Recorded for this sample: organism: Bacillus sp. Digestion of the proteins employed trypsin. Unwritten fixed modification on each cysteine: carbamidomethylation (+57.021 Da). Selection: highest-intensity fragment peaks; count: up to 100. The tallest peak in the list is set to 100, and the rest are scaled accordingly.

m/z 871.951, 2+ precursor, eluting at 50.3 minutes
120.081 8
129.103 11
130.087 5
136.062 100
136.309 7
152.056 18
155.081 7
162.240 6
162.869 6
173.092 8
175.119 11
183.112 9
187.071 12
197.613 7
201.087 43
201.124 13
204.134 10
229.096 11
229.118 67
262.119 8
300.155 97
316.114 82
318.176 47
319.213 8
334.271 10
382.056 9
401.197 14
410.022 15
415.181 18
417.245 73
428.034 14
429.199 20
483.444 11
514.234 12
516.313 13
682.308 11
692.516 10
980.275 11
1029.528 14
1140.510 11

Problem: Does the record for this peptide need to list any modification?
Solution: None.

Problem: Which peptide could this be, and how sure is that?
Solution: LDAEVSVDGNNLVVNGK
Estimated confidence: firm

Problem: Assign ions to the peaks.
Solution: 129.103 -> y1-H2O; 130.087 -> y1-NH3; 173.092 -> int. AE-CO; 187.071 -> int. DA; 201.087 -> int. AE; 201.124 -> a2; 204.134 -> y2; 229.118 -> b2; 300.155 -> b3; 316.114 -> int. DAE; 318.176 -> y3; 415.181 -> int. DAEV; 417.245 -> y4; 429.199 -> b4; 516.313 -> y5; 1029.528 -> y10

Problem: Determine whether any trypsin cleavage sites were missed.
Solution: No missed cleavages.